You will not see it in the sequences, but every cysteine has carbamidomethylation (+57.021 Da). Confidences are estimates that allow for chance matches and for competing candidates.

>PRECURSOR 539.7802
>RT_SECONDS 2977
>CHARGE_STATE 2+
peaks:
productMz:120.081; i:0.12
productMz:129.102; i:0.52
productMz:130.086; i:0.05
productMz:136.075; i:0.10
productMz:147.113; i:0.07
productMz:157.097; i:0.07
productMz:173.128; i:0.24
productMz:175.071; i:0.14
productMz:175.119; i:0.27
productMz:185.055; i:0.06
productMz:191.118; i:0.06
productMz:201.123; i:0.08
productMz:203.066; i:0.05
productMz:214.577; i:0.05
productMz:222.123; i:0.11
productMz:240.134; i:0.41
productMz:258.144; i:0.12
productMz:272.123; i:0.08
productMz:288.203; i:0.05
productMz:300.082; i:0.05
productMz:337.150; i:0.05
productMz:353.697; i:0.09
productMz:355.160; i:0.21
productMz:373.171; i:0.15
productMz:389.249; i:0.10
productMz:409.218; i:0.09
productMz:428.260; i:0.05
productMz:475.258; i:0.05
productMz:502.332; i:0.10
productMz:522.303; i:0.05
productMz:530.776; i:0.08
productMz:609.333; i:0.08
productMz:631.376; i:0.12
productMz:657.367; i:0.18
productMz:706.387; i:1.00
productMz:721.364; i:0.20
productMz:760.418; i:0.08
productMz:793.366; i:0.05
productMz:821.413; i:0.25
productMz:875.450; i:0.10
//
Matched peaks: y1 +R 175.119, y3 +SF 409.218, y4 +L 522.303, y5 +S 609.333, y6 +P 706.387, y6++ 353.697, y7 +D 821.413, y8++ +K 475.258, b2 +EK 258.144, b3 +D 373.171, b2-H2O 240.134, b3-H2O 355.160, precursor-H2O++ 530.776, int. SL-CO 173.128, int. SL 201.123, imm. F 120.081
Peptide call: EKDPSLSFR (secure)
Modified residues: none | Formula: C47H75N13O16 | Backbone bonds with an ion: 7 of 8 | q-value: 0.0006 | Neutral mass: 1077.546 Da | Order not fixed by the main ion series: S7-F8

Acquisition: Proteolytic enzyme: trypsin. Mass spectrometer: Q Exactive HF.